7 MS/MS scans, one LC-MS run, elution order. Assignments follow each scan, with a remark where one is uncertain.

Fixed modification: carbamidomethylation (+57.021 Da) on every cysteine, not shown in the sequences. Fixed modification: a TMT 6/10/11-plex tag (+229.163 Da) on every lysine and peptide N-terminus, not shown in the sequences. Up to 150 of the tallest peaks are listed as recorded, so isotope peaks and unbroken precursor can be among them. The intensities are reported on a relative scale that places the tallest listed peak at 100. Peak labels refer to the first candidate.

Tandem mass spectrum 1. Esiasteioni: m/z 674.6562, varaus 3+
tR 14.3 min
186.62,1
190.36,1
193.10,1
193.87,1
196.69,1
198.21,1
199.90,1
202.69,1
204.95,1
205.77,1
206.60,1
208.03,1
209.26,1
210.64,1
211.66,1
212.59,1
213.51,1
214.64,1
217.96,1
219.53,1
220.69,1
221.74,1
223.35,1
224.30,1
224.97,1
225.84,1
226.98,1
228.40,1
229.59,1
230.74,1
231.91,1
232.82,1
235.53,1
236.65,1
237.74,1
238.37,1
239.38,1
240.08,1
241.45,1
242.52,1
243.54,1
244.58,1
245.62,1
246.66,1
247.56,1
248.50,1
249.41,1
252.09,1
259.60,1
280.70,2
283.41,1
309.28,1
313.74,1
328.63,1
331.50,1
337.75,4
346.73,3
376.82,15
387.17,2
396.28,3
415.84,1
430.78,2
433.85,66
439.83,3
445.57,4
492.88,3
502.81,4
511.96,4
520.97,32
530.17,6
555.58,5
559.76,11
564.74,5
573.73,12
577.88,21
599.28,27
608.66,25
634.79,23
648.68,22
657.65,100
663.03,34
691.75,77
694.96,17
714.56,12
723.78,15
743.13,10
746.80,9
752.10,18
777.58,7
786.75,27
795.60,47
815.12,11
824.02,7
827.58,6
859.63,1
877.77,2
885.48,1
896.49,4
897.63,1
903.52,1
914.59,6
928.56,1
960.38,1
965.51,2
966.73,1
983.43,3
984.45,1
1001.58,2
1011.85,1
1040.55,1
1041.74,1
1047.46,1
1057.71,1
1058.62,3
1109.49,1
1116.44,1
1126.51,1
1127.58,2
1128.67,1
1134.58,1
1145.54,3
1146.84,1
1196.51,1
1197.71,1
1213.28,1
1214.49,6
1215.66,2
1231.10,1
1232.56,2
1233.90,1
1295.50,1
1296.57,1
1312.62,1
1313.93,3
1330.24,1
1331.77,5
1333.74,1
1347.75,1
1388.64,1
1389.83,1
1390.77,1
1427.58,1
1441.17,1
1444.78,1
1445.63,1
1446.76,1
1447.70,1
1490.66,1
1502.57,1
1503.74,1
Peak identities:
ion	m/z
y6	691.75
b6	827.58
b7	914.59
b8	1001.58
b9	1058.62
b10	1145.54
b10^2	573.73
b12	1331.77
b13^2	694.96
b14^2	723.78
b15^2	752.10
b16^2	795.60
b17^2	824.02
b7-H2O	896.49
b8-H2O	983.43
b9-H2O^2	520.97
b10-H2O	1127.58
b11-H2O	1214.49
b12-H2O^2	657.65
b14-H2O^2	714.56
b15-H2O^2	743.13
b16-H3PO4^2	746.80
b17-H2O^2	815.12
b16-H2O^2 or b16-NH3^2	786.75
b7-H2O+i	897.63
b8-H2O+i	984.45
b10-H2O+i	1128.67
b11-H2O+i	1215.66
Leading candidate: TNS(+79.97)TGGSSGSSVGGGSGK - more likely than not, 75%; TNST(+79.97)GGSSGSSVGGGSGK - less likely, 20%
The peaks do not settle the modification site.

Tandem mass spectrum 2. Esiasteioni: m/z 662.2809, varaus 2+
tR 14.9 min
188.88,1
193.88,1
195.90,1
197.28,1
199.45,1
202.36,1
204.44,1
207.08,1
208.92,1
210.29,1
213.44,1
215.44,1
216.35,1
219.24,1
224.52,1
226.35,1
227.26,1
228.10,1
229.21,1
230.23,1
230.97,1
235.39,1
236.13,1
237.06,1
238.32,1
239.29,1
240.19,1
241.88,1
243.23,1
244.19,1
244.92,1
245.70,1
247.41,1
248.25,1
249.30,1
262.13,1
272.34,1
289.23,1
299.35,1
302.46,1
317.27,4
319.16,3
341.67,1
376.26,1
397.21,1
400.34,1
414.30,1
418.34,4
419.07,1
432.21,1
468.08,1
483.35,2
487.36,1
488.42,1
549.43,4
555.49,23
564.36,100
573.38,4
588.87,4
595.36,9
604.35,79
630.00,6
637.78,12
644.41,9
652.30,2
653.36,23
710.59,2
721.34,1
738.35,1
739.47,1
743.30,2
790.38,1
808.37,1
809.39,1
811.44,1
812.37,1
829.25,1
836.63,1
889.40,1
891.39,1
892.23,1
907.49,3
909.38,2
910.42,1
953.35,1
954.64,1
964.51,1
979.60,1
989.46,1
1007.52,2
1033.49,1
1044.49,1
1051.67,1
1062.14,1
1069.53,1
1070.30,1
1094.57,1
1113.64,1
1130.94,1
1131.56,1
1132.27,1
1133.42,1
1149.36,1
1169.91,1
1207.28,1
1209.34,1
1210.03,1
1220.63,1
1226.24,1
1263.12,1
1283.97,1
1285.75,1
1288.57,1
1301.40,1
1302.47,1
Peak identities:
ion	m/z
y3	319.16
y4	418.34
y9	1007.52
b1	317.27
b3-H3PO4	483.35
b7-H3PO4	907.49
prec-H2O^2	653.36
Leading candidate: SPS(+79.97)AS(+79.97)SVGSR - about even, 50%; SPS(+79.97)ASS(+79.97)VGSR - less likely, 35%
The peaks do not settle the modification site.

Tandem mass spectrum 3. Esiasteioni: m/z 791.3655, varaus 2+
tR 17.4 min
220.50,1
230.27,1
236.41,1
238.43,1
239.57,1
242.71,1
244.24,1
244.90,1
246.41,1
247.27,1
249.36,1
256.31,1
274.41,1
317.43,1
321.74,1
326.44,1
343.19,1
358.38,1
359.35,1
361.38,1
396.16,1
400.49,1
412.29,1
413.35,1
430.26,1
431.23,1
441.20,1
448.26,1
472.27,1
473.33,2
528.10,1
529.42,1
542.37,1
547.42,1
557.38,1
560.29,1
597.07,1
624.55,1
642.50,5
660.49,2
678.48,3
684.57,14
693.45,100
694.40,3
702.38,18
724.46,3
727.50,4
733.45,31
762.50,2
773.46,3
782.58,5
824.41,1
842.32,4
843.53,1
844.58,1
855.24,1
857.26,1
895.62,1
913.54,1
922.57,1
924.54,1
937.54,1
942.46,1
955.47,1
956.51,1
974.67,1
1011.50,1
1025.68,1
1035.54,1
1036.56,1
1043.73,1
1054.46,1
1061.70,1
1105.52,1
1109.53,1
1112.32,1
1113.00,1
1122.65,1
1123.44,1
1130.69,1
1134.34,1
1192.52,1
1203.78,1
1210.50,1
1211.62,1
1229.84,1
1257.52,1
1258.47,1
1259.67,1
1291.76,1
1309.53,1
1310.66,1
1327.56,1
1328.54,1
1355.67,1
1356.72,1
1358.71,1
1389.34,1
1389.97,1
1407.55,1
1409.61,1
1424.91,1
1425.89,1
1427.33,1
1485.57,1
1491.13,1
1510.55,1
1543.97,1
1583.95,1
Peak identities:
ion	m/z
b4	727.50
b5	842.32
y6-H3PO4	642.50
b3-H3PO4	542.37
prec-H2O^2	782.58
Leading candidate: SRS(+79.97)SDIVSS(+79.97)VR - less likely, 25%; SRS(+79.97)SDIVS(+79.97)SVR - less likely, 20%; SRSS(+79.97)DIVSS(+79.97)VR - less likely, 15%; SRSS(+79.97)DIVS(+79.97)SVR - less likely, 15%
The peaks do not settle the modification site.

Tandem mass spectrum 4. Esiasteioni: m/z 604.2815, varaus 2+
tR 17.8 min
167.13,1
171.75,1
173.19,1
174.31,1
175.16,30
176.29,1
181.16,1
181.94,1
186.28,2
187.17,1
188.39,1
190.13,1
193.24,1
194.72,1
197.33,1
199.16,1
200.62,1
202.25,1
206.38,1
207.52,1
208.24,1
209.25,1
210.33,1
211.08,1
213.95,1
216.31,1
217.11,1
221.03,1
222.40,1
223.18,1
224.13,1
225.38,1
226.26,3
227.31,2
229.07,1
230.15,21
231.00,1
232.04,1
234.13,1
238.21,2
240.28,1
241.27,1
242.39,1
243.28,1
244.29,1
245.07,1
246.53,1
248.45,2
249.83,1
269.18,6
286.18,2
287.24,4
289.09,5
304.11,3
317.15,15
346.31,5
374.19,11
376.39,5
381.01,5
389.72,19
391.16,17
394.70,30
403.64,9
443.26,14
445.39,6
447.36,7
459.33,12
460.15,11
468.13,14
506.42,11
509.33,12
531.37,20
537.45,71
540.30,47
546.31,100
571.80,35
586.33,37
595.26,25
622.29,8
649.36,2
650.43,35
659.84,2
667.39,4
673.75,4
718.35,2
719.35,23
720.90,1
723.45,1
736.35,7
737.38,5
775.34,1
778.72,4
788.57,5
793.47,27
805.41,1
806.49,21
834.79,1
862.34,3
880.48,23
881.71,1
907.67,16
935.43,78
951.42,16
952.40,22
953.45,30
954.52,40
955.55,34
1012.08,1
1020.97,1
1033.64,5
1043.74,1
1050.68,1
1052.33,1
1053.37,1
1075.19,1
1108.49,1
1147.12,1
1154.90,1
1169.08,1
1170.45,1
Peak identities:
ion	m/z
y1	175.16
y2	304.11
b1	317.15
b2	374.19
b3	537.45
b4	650.43
b7	1033.64
y2-H2O	286.18
y6-H3PO4	736.35
y7-H3PO4	793.47
b5-H2O	719.35
b6-H3PO4	806.49
b7-H3PO4	935.43
a1	289.09
a2	346.31
a3	509.33
prec-H2O^2	595.26
Leading candidate: SGYLSS(+79.97)ER - more likely than not, 65%; SGYLS(+79.97)SER - less likely, 30%
The peaks do not settle the modification site.

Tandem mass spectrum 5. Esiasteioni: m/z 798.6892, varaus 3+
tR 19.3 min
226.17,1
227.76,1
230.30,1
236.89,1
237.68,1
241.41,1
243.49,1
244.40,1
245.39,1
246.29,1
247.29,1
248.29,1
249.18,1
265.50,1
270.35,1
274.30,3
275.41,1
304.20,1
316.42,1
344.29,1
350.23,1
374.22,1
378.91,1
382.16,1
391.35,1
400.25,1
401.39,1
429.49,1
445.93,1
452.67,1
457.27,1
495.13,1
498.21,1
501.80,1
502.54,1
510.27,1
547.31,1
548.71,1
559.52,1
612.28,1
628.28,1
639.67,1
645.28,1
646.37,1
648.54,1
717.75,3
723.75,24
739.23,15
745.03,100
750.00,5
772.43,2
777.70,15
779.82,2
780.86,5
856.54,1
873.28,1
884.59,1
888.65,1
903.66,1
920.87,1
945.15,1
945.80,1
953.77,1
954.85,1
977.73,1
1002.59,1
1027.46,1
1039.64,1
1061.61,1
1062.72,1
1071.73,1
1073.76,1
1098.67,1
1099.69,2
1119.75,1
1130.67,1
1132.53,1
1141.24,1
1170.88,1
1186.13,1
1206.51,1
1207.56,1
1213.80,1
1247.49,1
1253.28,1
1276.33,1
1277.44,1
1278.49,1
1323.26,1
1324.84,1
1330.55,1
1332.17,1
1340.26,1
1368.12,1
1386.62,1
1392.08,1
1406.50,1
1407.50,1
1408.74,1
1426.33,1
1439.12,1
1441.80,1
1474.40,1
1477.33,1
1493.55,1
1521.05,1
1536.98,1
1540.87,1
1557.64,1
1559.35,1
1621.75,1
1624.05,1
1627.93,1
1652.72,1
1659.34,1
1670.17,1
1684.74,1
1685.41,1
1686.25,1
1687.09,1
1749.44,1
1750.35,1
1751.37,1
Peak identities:
ion	m/z
y4-H3PO4^2	274.30
b6-NH3	739.23
Leading candidate: NIGNAGM(+15.99)VAGM(+15.99)ENNDRFS(+79.97)R - about even, 60%

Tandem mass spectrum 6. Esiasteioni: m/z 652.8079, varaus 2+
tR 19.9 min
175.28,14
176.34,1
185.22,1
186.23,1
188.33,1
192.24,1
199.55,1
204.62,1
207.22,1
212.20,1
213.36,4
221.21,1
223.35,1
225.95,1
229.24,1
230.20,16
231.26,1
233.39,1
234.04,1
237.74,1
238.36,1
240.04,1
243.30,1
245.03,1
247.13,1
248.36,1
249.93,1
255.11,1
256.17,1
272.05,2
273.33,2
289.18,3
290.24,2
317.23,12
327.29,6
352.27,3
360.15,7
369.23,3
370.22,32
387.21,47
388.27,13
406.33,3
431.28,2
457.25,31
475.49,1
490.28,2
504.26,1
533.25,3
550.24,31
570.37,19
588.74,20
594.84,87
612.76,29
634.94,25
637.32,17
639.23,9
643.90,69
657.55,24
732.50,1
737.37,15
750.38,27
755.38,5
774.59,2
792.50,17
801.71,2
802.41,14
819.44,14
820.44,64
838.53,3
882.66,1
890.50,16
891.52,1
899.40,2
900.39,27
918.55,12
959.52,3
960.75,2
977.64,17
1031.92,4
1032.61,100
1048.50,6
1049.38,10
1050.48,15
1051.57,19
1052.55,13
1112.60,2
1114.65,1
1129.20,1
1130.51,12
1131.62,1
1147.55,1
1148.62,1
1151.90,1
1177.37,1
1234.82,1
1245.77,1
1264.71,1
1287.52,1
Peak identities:
ion	m/z
y1	175.28
y3	387.21
y4	550.24
y5	637.32
y6	750.38
b1	317.23
b2	388.27
b5	755.38
b6	918.55
b8	1130.51
y3-H2O	369.23
y4-NH3	533.25
y7-H3PO4	819.44
y7-H2O	899.40
y8-H3PO4	890.50
b2-H2O	370.22
b3-H3PO4	457.25
b4-H3PO4	570.37
b5-H2O	737.37
b6-H3PO4	820.44
b8-H3PO4	1032.61
a1	289.18
a2	360.15
b6-H2O or y7-NH3	900.39
prec-H2O^2	643.90
y8-H3PO4+i	891.52
b8+i	1131.62
Leading candidate: SAS(+79.97)LSYPDR - highly likely, 95%

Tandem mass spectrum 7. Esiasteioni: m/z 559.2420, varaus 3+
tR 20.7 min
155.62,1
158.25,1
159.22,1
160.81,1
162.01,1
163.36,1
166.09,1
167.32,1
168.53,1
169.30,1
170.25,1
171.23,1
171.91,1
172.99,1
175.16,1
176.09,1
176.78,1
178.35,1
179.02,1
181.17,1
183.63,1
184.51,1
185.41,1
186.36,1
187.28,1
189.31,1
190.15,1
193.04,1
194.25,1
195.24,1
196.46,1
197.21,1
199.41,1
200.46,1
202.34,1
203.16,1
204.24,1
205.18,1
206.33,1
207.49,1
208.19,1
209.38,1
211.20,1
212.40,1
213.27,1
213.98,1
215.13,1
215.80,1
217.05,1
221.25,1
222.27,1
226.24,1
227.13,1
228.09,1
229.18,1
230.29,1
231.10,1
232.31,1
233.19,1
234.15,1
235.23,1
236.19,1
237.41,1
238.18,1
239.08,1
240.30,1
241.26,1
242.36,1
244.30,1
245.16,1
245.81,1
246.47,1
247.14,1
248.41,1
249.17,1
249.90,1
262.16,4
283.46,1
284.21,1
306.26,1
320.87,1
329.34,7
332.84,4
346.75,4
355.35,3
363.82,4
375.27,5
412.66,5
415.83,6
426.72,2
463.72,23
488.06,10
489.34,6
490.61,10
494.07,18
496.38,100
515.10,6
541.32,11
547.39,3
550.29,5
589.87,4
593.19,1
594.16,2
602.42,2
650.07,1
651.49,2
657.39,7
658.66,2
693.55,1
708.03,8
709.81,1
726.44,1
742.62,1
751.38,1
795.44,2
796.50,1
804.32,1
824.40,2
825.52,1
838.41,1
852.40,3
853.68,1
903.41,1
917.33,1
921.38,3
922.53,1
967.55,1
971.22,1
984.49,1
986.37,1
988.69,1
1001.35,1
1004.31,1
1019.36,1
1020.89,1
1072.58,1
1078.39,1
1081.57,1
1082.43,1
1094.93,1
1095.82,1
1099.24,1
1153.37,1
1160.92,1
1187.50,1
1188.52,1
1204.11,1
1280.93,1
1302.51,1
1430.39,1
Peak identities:
ion	m/z
y2	262.16
y3	375.27
y4	489.34
y6	657.39
y6^2	329.34
y7^2	412.66
y9^2	541.32
y10^2	589.87
b4^2	346.75
b5	852.40
b8^2	594.16
b10^2	708.03
y7-H3PO4^2	363.82
b6-H3PO4	921.38
b9-H3PO4^2	602.42
b6-H3PO4+i	922.53
Leading candidate: TS(+79.97)PPCS(+79.97)PANLSR - highly likely, 90%; T(+79.97)SPPCS(+79.97)PANLSR - less likely, 10%
The peaks do not settle the modification site.

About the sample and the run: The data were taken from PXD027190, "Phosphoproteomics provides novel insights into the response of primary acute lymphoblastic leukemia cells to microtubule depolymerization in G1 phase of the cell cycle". Species sampled: Homo sapiens. Conditions of this sample: strain: ALL-5 primary acute lymphoblastic leukemia cells; material: cells (G1 phase, elutriated); health: acute lymphoblastic leukemia; medium: Iscove's Modified Dulbecco's Medium with supplements; extract: phosphopeptide enriched (TiO2 and Fe-NTA). The protease here was trypsin. Measured on Orbitrap Fusion Lumos. Fragment m/z values are accurate only to about 0.5.